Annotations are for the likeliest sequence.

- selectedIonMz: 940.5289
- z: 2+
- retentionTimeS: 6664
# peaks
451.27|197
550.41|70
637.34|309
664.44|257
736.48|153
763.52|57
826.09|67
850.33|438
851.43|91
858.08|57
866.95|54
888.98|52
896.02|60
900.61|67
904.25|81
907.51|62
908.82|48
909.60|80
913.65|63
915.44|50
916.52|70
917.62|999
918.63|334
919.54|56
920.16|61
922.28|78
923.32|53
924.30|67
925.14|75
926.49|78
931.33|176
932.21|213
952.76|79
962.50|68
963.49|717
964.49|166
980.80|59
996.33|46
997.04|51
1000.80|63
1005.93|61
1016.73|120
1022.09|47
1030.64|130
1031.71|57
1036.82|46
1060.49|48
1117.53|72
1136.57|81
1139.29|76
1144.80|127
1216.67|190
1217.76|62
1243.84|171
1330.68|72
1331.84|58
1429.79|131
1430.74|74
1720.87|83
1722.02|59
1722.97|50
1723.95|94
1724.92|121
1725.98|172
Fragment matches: y1 at 451.27, y2 at 550.41, y3 at 664.44, y4 at 763.52, y6 at 917.62, y7 at 1030.64, y8 at 1144.80, y9 at 1243.84, b3 at 637.34, b4 at 736.48, b5 at 850.33, b6 at 963.49, b7 at 1060.49, b8 at 1117.53, b9 at 1216.67, b10 at 1330.68, b11 at 1429.79, y6-17 at 900.61, parent-18^2 at 931.33, b5 M+1 at 851.43, y6 M+1 at 918.63, b6 M+1 at 964.49, y7 M+1 at 1031.71, b9 M+1 at 1217.76, b10 M+1 at 1331.84, b11 M+1 at 1430.74
Top candidate: (+304.21)-GC(+57.02)DVNLPGVNVK(+304.21)
Probability correct: 99%
Other candidates: n/a
PTMs: a TMTpro tag on the N-terminus, carbamidomethylation on C2 and a TMTpro tag on K12; Theoretical neutral mass: 1879.0483 Da; Error: -2.7 ppm; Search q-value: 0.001; Measured neutral mass: 1879.043 Da; Cleavage: one end was not made by the enzyme; Residues the ladder does not order: G1-D3

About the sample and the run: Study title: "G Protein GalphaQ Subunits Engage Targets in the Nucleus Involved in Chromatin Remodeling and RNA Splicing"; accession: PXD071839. This sample is of Homo sapiens origin. Experimental condition: strain: HEK293A; material: cells; extract: streptavidin pulldown of biotinylated proteins; multiplexed conditions: Galphaq(Q209L)-TurboID, Galphaq(wild type)-TurboID, TurboID-CaaX control. Digestion of the proteins employed trypsin. The instrument was Orbitrap Fusion, and the fragmentation method was CID. Fragments were measured at unit resolution, so match them within 0.5 m/z.